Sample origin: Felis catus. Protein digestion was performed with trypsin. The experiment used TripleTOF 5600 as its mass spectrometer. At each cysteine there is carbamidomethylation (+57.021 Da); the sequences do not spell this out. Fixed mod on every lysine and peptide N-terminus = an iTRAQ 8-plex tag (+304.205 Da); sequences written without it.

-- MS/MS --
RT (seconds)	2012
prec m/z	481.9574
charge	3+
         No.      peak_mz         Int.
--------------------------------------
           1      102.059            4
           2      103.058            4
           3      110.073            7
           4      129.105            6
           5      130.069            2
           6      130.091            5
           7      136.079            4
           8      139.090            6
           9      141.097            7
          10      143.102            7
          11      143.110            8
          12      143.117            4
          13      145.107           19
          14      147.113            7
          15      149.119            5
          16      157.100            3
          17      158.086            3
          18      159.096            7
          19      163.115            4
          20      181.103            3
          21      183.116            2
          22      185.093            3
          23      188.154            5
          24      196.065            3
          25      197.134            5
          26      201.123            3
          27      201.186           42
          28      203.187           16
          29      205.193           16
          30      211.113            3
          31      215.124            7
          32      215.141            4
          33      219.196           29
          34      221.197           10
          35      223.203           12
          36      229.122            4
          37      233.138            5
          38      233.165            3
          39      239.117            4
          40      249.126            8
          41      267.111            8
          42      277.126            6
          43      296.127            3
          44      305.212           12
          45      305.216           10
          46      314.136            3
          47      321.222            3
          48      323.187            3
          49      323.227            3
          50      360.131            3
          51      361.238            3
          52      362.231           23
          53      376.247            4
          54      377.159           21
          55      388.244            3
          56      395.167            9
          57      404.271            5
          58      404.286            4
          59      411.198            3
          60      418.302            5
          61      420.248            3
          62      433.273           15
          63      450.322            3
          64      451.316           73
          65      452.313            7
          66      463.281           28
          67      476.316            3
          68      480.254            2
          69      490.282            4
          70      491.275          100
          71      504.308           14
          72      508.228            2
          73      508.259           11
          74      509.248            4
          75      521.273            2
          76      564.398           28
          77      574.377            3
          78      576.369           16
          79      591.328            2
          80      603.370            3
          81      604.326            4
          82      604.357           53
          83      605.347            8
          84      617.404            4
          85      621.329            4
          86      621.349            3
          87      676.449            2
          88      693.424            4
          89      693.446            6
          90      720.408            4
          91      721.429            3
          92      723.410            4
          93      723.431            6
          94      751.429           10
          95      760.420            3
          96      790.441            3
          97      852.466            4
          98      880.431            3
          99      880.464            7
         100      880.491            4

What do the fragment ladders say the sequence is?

The precursor, m/z 481.9574 with charge state 3+, has neutral mass 1442.850 Da.

The y ions, taken from the C-terminus, build up from water plus a proton (19.018):
y1 451.316: +432.298 = K(+304.21)
y2 564.398: +113.082 = L/I
y3 693.446: +129.048 = E
Last y ion to whole peptide (MH+): 750.41 = a stretch that the mass alone does not identify

Stepping through the b ions from the N-terminus, beginning from a proton (1.007):
b1 362.231: +361.224 = G with the terminal +304.21
b2 491.275: +129.044 = E
b3 604.357: +113.082 = L/I
b4 751.429: +147.072 = F
b5 880.464: +129.035 = E
From: last b ion; to: whole peptide (MH+ - H2O); difference: 545.38 = perhaps K(+304.21) + L/I (order unknown)

Match = GEIFELK, mass (calc.) = 1442.859 Da. The steps do not tell L from I, so the letters chosen there are not shown by the ladders.

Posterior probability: 0.99
Marked peaks:
cleaved tag	305.212
b1	362.231
y1	451.316
a2	463.281
b2	491.275
y2	564.398
a3	576.369
b3	604.357
y3	693.446
a4	723.431
b4	751.429
a5	852.466
b5	880.464